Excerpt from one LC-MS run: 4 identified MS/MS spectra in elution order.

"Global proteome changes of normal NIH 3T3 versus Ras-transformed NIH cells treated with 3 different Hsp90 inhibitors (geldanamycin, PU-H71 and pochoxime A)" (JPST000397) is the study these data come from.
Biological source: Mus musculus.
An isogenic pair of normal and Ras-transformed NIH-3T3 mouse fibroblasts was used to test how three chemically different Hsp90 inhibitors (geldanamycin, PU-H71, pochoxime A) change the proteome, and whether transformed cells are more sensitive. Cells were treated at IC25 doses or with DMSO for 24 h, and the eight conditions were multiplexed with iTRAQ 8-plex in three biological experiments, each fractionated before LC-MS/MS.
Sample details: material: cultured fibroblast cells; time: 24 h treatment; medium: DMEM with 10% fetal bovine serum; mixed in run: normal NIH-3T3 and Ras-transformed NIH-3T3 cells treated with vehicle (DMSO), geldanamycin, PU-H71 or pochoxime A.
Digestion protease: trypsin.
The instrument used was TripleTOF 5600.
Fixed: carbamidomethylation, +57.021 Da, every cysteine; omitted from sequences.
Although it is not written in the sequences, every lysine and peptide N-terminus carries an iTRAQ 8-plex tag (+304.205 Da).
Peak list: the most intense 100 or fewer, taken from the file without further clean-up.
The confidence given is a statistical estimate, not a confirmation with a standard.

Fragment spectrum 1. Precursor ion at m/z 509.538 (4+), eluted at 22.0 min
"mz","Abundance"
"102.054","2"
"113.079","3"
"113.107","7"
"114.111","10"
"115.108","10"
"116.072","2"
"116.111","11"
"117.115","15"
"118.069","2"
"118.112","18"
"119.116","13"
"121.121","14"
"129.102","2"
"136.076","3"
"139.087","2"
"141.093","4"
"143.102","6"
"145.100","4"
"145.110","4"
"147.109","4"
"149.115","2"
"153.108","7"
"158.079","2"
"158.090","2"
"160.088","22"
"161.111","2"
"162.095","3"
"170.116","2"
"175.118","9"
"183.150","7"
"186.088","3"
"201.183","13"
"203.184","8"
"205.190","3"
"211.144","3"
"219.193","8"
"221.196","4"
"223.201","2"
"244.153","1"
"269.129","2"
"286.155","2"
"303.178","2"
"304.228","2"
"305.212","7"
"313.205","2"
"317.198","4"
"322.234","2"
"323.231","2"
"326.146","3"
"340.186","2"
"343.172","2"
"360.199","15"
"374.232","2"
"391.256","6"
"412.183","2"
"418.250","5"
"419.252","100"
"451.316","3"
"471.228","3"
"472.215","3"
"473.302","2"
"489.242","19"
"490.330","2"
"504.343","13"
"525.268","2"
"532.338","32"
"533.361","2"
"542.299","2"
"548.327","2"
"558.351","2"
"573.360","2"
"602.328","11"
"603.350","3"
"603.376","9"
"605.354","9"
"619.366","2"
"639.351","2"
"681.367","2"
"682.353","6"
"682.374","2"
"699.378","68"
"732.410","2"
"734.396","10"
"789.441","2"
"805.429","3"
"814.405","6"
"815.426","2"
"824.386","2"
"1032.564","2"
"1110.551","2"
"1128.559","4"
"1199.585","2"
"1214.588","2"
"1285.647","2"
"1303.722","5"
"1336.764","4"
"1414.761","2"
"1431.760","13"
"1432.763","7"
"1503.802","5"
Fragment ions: 175.118: y1 +R; 303.178: y2 +Q; 360.199: y3 +G; 489.242: y4 +E; 602.328: y5 +L; 699.378: y6 +P; 814.405: y7 +D; 1303.722: y9 +GK; 1503.802: y11 +AE; 419.252: b1 +N; 532.338: b2 +I; 603.376: b3 +A; 732.410: b4 +E; 789.441: b5 +G; 1336.764: b7 +KD; 158.090: y1-NH3; 286.155: y2-NH3; 343.172: y3-NH3; 471.228: y4-H2O; 472.215: y4-NH3; 681.367: y6-H2O; 682.353: y6-NH3; 1414.761: y10-H2O; 391.256: a1; 504.343: a2; 183.150: PL-CO internal; 186.088: GQ internal; 211.144: PL internal; 340.186: PLE internal; 490.330: GK internal; 525.268: PLEGQ internal; 605.354: GKD internal; 619.366: EGK internal; 734.396: EGKD internal; 102.054: imm(E); 305.212: whole tag; 113.107: tag reporter; 114.111: tag reporter; 115.108: tag reporter; 116.111: tag reporter; 117.115: tag reporter; 118.112: tag reporter; 119.116: tag reporter; 121.121: tag reporter; 682.374: y6-H2O isotope
What it could be:
1. NIAEGKDPLEGQR (secure, 99%)
PTMs: only the fixed ones
Elemental formula: C73[13C]14H147N25[15N]2O28
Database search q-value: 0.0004
Protein's organism: Mus musculus

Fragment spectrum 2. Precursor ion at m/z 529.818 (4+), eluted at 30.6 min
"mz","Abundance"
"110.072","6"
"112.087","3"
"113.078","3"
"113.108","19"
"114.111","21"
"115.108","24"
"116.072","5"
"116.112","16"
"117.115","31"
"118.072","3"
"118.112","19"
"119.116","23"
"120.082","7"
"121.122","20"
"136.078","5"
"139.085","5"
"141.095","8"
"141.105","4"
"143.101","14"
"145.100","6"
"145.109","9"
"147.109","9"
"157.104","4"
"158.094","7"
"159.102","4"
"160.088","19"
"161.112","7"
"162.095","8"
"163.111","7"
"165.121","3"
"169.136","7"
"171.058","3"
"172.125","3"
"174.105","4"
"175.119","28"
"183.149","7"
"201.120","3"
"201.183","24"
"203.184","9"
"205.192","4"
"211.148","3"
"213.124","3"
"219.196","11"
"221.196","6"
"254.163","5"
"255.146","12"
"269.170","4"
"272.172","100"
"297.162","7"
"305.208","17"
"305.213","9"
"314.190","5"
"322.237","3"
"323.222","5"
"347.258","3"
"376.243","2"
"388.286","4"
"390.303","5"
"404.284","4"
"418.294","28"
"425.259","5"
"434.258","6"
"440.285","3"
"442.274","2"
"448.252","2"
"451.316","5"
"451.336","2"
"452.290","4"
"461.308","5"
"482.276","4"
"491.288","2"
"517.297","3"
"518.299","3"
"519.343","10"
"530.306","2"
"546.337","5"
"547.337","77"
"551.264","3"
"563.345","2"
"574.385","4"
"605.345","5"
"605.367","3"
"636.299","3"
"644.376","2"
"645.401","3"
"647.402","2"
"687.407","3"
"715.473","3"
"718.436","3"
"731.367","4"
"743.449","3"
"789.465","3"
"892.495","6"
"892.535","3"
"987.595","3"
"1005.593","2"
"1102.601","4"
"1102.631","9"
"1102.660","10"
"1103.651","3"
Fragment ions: 175.119: y1 +R; 272.172: y2 +P; 731.367: y7; 687.407: y10++ +PLK; 418.294: b1 +L; 547.337: b2 +E; 743.449: b4 +PV; 158.094: y1-NH3; 254.163: y2-H2O; 255.146: y2-NH3; 482.276: y4-H2O; 390.303: a1; 519.343: a2; 112.087: imm(R-NH3); 305.213: whole tag; 113.108: tag reporter; 114.111: tag reporter; 115.108: tag reporter; 116.112: tag reporter; 117.115: tag reporter; 118.112: tag reporter; 119.116: tag reporter; 121.122: tag reporter
What it could be:
1. LEPVPLKGSSLDPR (secure, 99%)
PTMs: only the fixed ones
Elemental formula: C81[13C]14H162N24[15N]2O27
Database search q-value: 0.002
Protein's organism: Mus musculus

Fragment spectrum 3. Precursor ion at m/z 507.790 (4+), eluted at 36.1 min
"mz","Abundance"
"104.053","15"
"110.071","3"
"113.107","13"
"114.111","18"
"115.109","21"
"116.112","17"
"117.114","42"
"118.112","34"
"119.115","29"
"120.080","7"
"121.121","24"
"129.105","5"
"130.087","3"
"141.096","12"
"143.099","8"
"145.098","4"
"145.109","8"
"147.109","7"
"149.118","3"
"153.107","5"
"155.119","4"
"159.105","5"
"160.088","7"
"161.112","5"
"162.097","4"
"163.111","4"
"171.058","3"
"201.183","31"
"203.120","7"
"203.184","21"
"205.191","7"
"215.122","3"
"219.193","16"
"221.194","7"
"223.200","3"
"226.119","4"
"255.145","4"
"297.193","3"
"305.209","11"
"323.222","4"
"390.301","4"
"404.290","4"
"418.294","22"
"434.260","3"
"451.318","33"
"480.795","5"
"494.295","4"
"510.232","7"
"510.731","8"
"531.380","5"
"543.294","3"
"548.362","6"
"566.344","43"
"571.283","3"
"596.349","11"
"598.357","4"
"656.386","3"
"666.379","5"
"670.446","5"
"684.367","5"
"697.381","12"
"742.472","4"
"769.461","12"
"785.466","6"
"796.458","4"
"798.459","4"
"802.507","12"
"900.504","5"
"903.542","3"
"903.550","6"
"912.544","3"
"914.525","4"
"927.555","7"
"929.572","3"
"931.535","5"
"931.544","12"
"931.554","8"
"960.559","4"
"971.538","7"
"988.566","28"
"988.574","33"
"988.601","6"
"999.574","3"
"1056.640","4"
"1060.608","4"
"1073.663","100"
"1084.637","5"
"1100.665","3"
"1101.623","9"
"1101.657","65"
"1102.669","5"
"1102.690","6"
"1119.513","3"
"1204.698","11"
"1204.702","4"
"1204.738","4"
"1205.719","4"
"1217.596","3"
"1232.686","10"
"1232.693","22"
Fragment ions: 451.318: y1 +K; 566.344: y2 +D; 697.381: y3 +M; 796.458: y4 +V; 418.294: b1 +L; 531.380: b2 +I; 802.507: b4 +RD; 931.554: b5 +E; 988.574: b6 +G; 1101.657: b7 +L; 1232.693: b8 +M; 666.379: b9++ +V; 670.446: b3-NH3; 914.525: b5-NH3; 971.538: b6-NH3; 1084.637: b7-NH3; 390.301: a1; 903.550: a5; 1073.663: a7; 1204.702: a8; 104.053: imm(M); 305.209: whole tag; 113.107: tag reporter; 114.111: tag reporter; 115.109: tag reporter; 116.112: tag reporter; 117.114: tag reporter; 118.112: tag reporter; 119.115: tag reporter; 121.121: tag reporter; 1102.669: b7 isotope
What it could be:
1. LIRDEGLMVMDK (secure, 99%)
PTMs: only the fixed ones
Elemental formula: C74[13C]14H154N22[15N]2O25S2
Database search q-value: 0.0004
Protein's organism: Mus musculus

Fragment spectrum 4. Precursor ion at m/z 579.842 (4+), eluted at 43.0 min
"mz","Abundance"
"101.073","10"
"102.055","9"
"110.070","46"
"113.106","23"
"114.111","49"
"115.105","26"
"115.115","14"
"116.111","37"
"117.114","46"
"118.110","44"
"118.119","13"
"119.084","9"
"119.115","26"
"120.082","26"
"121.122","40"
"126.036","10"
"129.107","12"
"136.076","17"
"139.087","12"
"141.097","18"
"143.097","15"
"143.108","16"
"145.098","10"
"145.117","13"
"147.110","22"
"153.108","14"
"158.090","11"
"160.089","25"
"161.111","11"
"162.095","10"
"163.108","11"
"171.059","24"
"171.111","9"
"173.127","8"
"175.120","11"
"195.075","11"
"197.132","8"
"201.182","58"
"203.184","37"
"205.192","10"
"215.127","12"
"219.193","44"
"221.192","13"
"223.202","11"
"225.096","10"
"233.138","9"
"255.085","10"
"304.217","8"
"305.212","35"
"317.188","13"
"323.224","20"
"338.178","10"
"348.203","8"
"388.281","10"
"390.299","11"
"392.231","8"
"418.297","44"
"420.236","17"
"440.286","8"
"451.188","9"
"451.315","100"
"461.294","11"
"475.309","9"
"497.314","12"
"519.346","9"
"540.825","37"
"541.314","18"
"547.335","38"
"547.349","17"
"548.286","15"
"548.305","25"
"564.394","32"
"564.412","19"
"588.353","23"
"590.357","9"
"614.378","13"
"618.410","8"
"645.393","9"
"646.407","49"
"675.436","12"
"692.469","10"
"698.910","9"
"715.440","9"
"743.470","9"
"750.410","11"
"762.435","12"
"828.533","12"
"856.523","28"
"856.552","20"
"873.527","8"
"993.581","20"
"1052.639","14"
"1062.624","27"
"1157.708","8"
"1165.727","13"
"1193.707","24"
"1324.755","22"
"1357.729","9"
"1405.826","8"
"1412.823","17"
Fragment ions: 451.315: y1 +K; 564.394: y2 +L; 692.469: y3 +Q; 461.294: y5++ +QT; 418.297: b1 +I; 547.335: b2 +E; 646.407: b3 +V; 743.470: b4 +P; 856.552: b5 +L; 497.314: b6++ +H; 540.825: b7++ +S; 1193.707: b8 +L; 1324.755: b9 +M; 762.435: b11++ +AQ; 675.436: y3-NH3; 1062.624: b7-H2O; 588.353: b8-H2O++; 390.299: a1; 519.346: a2; 618.410: a3; 1165.727: a8; 348.203: PLH internal; 102.055: imm(E); 110.070: imm(H); 305.212: whole tag; 113.106: tag reporter; 114.111: tag reporter; 115.105: tag reporter; 115.115: tag reporter; 116.111: tag reporter; 117.114: tag reporter; 118.110: tag reporter; 118.119: tag reporter; 119.115: tag reporter; 121.122: tag reporter
What it could be:
1. IEVPLHSLMAQTQLK (secure, 99%)
PTMs: only the fixed ones
Elemental formula: C90[13C]14H178N26[15N]2O28S
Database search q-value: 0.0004
Protein's organism: Mus musculus